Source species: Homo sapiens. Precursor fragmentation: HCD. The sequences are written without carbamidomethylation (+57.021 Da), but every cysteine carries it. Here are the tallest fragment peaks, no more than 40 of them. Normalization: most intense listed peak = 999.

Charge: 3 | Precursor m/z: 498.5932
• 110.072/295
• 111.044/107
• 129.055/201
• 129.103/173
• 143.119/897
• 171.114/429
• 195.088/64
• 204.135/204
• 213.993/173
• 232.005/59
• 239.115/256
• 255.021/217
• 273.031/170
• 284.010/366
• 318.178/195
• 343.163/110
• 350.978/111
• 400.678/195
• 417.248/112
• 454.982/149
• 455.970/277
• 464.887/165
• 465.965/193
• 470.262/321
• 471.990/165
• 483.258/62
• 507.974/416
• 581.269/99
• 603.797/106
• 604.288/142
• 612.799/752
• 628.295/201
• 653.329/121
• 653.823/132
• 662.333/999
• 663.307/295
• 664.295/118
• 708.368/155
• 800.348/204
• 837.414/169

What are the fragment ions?
y1-H2O (129.103), a2 (143.119), b2 (171.114), y2 (204.135), y3 (318.178), y4 (417.248), y8(2+) (483.258), y11-H2O(2+) (603.797), y11-NH3(2+) (604.288), y11(2+) (612.799), y12-H2O(2+) (653.329), y12-NH3(2+) (653.823), y12(2+) (662.333), y6 (708.368), y7 (837.414)

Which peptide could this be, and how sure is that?
AVVGSDKEYQVNGK - very strong, 99%

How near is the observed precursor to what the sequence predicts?
m/z (calc) = 498.5913; error = +3.7 ppm.

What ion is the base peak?
Ion y12(2+) is the peak at m/z 662.333: the last 12 residues (VGSDKEYQVNGK), charge 2+.